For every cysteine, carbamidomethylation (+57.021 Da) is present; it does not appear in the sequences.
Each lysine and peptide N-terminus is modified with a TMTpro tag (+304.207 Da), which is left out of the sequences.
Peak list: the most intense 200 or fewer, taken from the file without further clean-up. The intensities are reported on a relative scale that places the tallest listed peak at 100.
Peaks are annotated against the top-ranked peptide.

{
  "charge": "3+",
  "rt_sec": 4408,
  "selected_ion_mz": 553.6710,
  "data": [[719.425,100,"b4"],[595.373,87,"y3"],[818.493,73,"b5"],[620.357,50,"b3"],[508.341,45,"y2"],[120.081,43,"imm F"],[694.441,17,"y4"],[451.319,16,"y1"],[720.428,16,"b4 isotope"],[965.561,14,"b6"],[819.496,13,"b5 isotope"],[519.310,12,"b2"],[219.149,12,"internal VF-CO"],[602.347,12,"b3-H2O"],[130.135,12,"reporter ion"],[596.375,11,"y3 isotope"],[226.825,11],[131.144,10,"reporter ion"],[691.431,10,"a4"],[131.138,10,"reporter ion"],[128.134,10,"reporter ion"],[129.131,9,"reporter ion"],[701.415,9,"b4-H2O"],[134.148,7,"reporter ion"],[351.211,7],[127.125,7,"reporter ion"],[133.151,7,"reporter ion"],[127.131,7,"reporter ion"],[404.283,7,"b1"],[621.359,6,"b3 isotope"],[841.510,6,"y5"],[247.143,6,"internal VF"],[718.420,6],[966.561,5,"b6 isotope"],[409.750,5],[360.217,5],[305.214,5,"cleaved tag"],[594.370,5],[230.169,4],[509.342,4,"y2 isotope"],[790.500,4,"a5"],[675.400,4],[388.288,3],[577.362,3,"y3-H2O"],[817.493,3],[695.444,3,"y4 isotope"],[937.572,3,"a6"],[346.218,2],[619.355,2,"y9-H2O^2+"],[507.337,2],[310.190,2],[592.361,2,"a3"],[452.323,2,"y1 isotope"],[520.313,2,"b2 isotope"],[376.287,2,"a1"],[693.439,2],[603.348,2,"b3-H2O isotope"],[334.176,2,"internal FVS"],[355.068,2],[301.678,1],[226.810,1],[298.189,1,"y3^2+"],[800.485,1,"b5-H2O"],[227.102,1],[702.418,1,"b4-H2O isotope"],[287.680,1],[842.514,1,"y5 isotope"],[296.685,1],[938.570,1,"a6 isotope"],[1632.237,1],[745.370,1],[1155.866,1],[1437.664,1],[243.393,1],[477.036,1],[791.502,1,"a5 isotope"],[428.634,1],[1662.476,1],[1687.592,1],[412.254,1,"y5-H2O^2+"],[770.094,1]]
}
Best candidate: VDTVVFVSGK, confident
Mods: only the fixed ones
Molecular formula: C64[13C]14H129N13[15N]4O21
Calculated monoisotopic mass: 1657.9900 Da
Precursor error: +0.7 ppm
Intensity explained: 90%
Protein: oxoglutarate dehydrogenase (succinyl-transferring) (sucA, Q6MJP2)
Taxon: Bdellovibrio bacteriovorus
Observed mass: 1657.991 Da

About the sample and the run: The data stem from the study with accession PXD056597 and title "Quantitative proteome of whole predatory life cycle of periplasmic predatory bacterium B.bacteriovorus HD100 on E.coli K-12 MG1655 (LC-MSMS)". The sample under study is from Bdellovibrio bacteriovorus HD100. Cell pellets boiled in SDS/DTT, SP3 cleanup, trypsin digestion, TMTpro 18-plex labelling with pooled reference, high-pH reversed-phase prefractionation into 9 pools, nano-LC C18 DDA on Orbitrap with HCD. Proteolysis: trypsin. Spectrometer: Orbitrap Fusion Lumos.